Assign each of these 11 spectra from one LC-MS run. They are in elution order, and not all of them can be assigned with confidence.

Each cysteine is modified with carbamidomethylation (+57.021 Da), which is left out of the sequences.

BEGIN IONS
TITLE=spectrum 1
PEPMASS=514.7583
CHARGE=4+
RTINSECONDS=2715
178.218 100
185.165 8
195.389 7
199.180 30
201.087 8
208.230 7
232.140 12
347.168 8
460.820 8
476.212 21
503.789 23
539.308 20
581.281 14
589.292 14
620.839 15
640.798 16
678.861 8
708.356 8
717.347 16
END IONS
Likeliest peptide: SQNK[GG]EDYAGLKEEFRK
P(correct): 0.90
Modifications: a diglycine remnant of ubiquitin on K4; Theoretical neutral mass: 2055.0021 Da; Error: +1.0 ppm; Intensity explained: 19%; Bond coverage: 4 of 15; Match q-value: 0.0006
Ion assignments: 708.356 y5, 503.789 y8++, 539.308 y9++, 620.839 y10++

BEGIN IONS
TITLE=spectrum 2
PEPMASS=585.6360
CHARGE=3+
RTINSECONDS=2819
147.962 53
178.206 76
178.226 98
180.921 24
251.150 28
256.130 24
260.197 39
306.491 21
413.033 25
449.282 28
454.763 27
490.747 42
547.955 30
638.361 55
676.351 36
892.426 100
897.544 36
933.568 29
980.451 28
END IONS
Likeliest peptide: HLLEGAK[GG]SESAEELK
P(correct): 0.90
Modifications: a diglycine remnant of ubiquitin on K7; Theoretical neutral mass: 1753.8846 Da; Error: +0.9 ppm; Intensity explained: 25%; Bond coverage: 4 of 14; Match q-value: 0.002
Ion assignments: 260.197 y2, 676.351 y6, 892.426 y8, 251.150 b2

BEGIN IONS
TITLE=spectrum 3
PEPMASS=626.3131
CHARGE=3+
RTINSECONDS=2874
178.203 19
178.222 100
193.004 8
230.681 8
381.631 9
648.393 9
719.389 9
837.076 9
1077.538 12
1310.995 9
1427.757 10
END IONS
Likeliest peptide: SDLQNK[GG]TQELETTQK
P(correct): 0.60
Ion assignments: 719.389 y6, 1077.538 y9

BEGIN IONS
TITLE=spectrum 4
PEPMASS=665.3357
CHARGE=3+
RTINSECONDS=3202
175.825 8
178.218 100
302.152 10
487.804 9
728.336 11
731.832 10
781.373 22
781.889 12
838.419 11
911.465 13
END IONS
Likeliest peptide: ATFLVISHYQCK[GG]EQR
P(correct): 0.60
Ion assignments: 781.373 y11++, 911.465 y13++, 781.889 b12++, 302.152 b3-H2O

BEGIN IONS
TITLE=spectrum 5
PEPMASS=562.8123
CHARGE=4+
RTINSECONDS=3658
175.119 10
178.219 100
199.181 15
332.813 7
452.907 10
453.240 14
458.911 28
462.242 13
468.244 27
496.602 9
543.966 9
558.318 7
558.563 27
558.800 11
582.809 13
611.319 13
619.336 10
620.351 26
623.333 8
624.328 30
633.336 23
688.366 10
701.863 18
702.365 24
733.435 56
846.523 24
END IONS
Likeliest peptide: RRPIMSNHTATHILNFALR
P(correct): 0.90
Modifications: none; Theoretical neutral mass: 2247.2171 Da; Error: +1.3 ppm; Intensity explained: 52%; Bond coverage: 6 of 18; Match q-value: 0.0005
Ion assignments: 175.119 y1, 620.351 y5, 733.435 y6, 846.523 y7, 582.809 b10++, 633.336 b11++, 701.863 b12++, 468.244 b12+++, 624.328 b11-H2O++, 558.318 p-H2O++++, 558.563 p-NH3++++, 702.365 b12++ 13C

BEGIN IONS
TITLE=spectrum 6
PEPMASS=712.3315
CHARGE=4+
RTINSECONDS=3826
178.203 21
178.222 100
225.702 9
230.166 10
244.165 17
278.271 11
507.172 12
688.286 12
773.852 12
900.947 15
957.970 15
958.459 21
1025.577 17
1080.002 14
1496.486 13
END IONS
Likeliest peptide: LASGEDDPFDSDFSCPVK[GG]LHRDPK
P(correct): 0.60
Ion assignments: 244.165 y2, 957.970 y15++, 1080.002 y17++, 688.286 b7

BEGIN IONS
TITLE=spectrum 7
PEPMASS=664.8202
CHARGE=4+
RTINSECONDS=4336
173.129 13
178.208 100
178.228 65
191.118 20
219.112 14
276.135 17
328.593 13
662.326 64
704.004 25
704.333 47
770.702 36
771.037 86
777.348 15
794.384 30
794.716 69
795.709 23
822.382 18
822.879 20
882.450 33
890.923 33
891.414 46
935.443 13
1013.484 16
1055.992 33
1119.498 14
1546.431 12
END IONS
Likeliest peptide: GAFASLSELHCDK[GG]LHVDPENFR
P(correct): 0.90
Modifications: a diglycine remnant of ubiquitin on K13; Theoretical neutral mass: 2655.2500 Da; Error: +0.6 ppm; Intensity explained: 54%; Bond coverage: 7 of 21; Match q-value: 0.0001
Ion assignments: 662.326 y5, 777.348 y6, 1013.484 y8, 704.004 y16+++, 770.702 y18+++, 794.384 y19+++, 276.135 b3, 822.382 b14++, 890.923 b15++, 704.333 y16+++ 13C, 771.037 y18+++ 13C, 794.716 y19+++ 13C, 822.879 b14++ 13C

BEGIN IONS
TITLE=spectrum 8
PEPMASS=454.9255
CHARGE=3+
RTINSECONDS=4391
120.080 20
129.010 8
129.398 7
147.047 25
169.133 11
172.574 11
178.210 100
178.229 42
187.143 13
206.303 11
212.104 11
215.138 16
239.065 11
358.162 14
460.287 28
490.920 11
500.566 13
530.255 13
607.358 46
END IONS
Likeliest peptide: ATIEDILFK[GG]AK
P(correct): 0.60
Runners-up: ATIEDILFKAK[GG] (0.30)
Ion assignments under the best match: 460.287 y3, 607.358 y4, 530.255 b5, 358.162 int. IED, 120.080 imm(F)

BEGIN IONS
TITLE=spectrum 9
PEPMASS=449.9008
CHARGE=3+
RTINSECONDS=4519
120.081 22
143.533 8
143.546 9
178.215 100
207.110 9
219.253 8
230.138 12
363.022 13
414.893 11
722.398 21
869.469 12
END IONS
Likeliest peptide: MSFLFSAFK[GG]R
P(correct): 0.60
Ion assignments: 722.398 y5, 869.469 y6, 120.081 imm(F)

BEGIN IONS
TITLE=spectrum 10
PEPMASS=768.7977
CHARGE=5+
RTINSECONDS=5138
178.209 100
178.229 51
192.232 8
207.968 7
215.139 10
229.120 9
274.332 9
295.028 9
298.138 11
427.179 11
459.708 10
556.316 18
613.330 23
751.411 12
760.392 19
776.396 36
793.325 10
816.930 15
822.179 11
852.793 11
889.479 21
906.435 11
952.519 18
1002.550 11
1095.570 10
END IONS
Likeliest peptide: ESVELPLTHPEYYEEMGIKPPK[GG]GVILYGPPGTGK
P(correct): 0.45
Runners-up: ESVELPLTHPEYYEEMGIK[GG]PPKGVILYGPPGTGK (0.15)
Ion assignments under the best match: 556.316 y6, 613.330 y7, 776.396 y8, 889.479 y9, 1002.550 y10, 1095.570 b28+++, 298.138 b3-H2O, 427.179 b4-H2O

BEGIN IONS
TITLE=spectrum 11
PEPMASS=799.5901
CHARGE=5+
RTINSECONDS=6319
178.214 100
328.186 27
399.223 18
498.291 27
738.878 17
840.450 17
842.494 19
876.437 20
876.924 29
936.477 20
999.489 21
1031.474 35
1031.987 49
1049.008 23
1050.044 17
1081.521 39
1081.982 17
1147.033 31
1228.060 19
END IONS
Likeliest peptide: VDIVAINDPFIDLNYMVYM[Oxidation]FQYDSTHGKFHGTVK
P(correct): 0.55
Ion assignments: 876.437 y15++, 1031.474 y17++, 1228.060 y20++, 328.186 b3, 498.291 b5, 840.450 b8, 399.223 int. DIVA

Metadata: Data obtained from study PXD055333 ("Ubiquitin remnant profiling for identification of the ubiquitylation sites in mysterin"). Material from Homo sapiens was analysed. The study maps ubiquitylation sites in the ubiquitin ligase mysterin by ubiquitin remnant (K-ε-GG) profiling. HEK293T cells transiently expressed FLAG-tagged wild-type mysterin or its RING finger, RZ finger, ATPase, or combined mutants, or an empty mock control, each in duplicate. Recorded for this sample: strain: HEK293T; material: cells; genotype: mysterin RING finger and RZ finger mutant (H4014N/H4509A) overexpression; extract: K-ε-GG ubiquitin remnant peptide enrichment. Protein cleavage by trypsin. Data were collected with HCD fragmentation on Orbitrap Fusion Lumos.